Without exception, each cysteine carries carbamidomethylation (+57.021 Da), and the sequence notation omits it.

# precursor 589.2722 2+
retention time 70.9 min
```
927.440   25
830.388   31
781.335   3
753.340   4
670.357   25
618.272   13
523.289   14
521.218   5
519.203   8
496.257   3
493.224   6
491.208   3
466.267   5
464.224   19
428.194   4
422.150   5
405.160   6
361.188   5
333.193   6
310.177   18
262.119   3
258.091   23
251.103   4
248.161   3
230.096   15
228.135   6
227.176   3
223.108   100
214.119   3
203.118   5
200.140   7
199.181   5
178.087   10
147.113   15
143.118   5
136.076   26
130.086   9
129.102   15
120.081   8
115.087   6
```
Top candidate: SYPCFGGVYK (prob. 0.99)
Modifications: only the fixed ones
Chemical formula: C55H76N12O15S
Precursor mass error: +2.1 ppm
Bonds covered: 7 of 9
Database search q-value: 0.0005
From protein: Nicotinate phosphoribosyltransferase (pncB, D5RBZ8)
Location: 338-347
Precursor neutral mass: 1176.530 Da
Peak labels:
120.081 → F immonium
129.102 → y1-H2O
130.086 → y1-NH3
136.076 → Y immonium
147.113 → y1
214.119 → internal GGV
223.108 → a2
230.096 → internal PC-CO
251.103 → b2
258.091 → internal PC
262.119 → internal FGG
310.177 → y2
361.188 → internal FGGV
405.160 → internal PCF
422.150 → internal CFGG
464.224 → y8++
466.267 → y4
519.203 → internal PCFGG
523.289 → y5
618.272 → internal PCFGGV
670.357 → y6
830.388 → y7
927.440 → y8

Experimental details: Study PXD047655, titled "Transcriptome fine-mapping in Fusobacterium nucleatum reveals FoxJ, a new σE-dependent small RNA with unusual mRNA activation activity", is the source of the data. Sample origin: Fusobacterium nucleatum subsp. nucleatum ATCC 23726. Sample conditions: strain: ATCC 23726; material: cells; genome: NZ_CP028109.1. Enzyme used for proteolysis: trypsin. Fragmentation: HCD; instrument: Orbitrap Fusion.